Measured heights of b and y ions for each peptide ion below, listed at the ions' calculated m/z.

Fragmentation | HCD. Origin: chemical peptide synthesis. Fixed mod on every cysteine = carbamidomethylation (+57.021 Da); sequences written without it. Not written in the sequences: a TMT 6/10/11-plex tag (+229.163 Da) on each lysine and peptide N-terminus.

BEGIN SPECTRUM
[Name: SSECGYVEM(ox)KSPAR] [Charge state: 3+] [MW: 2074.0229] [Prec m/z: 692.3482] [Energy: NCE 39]
"mz","Abund %","assignment"
"175.119","100","y1"
"246.156","4","y2"
"317.202","34","b1"
"343.209","46","y3"
"394.253","24","y5^2"
"404.234","18","b2"
"430.241","30","y4"
"467.771","11","y6^2"
"532.292","4","y7^2"
"533.277","39","b3"
"581.826","2","y8^2"
"691.869","6","y10^2"
"693.307","17","b4"
"750.329","61","b5"
"771.884","3","y11^2"
"823.402","4","b10^2"
"866.918","4","b11^2"
"879.921","2","y13^2"
"913.392","42","b6"
"950.963","5","b13^2"
"1012.461","14","b7"
"1141.503","14","b8"
END SPECTRUM

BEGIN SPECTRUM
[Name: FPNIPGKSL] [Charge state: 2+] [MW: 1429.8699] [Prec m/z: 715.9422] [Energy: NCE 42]
"mz","Abund %","assignment"
"365.737","4","y5^2"
"377.239","77","b1"
"474.291","3","b2"
"576.392","6","y3"
"588.334","35","b3"
"606.879","2","b7^2"
"633.413","9","y4"
"701.418","14","b4"
"730.466","100","y5"
"843.550","7","y6"
"957.593","3","y7"
"1054.646","17","y8"
END SPECTRUM

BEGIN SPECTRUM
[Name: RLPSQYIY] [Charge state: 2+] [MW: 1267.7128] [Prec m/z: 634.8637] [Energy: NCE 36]
"mz","Abund %","assignment"
"182.081","23","y1"
"295.165","9","y2"
"342.224","12","b4^2"
"386.271","19","b1"
"406.253","94","b5^2"
"487.785","100","b6^2"
"499.355","9","b2"
"544.327","22","b7^2"
"683.440","10","b4"
"811.499","66","b5"
"974.562","47","b6"
"1087.646","2","b7"
END SPECTRUM

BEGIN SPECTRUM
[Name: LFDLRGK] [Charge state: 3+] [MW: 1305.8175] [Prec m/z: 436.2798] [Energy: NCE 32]
"mz","Abund %","assignment"
"343.254","3","b1"
"351.745","100","y4^2"
"433.297","8","y2"
"490.323","3","b2"
"605.350","44","b3"
END SPECTRUM

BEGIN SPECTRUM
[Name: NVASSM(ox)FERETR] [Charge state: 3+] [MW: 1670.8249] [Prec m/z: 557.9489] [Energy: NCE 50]
"mz","Abund %","assignment"
"175.119","61","y1"
"276.167","62","y2"
"281.159","8","y4^2"
"344.213","100","b1"
"345.680","1","y5^2"
"405.209","18","y3"
"419.214","5","y6^2"
"443.282","78","b2"
"514.319","44","b3"
"561.310","1","y4"
"601.351","21","b4"
"688.383","12","b5"
"690.353","1","y5"
END SPECTRUM